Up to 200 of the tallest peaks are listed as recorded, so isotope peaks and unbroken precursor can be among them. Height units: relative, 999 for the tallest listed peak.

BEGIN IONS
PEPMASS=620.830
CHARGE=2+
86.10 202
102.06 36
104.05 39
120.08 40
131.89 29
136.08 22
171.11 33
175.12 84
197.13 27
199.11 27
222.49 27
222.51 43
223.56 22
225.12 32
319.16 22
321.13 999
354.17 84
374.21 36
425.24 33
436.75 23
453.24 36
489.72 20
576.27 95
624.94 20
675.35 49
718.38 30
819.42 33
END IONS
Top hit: (-17.03)-QLEVLVSDQAR
Estimated confidence: firm, 99%
Modifications: cyclisation to pyroglutamate on the N-terminus
Monoisotopic mass: 1239.6459 Da
Matched intensity: 33%
Cleavages seen: 7 of 10
Order taken from the database: Q1-L2, S7-D8, Q9-A10
Peak assignments: 86.10 [imm. L/I], 576.27 [y5], 175.12 [y1], 354.17 [b3], 675.35 [y6], 453.24 [b4], 374.21 [y3], 102.06 [imm. E], 425.24 [a4], 225.12 [b2], 197.13 [a2]

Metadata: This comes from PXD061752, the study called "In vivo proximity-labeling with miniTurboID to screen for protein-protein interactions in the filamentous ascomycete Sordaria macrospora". Biological source: Sordaria macrospora. Conditions of this sample: material: mycelium, biotin affinity-enriched proteins; medium: Biomalt maize medium. The sample was digested using trypsin. The experiment used Q Exactive HF as its mass spectrometer. Where isotope peaks gave a fragment's charge, it was converted to its singly charged m/z.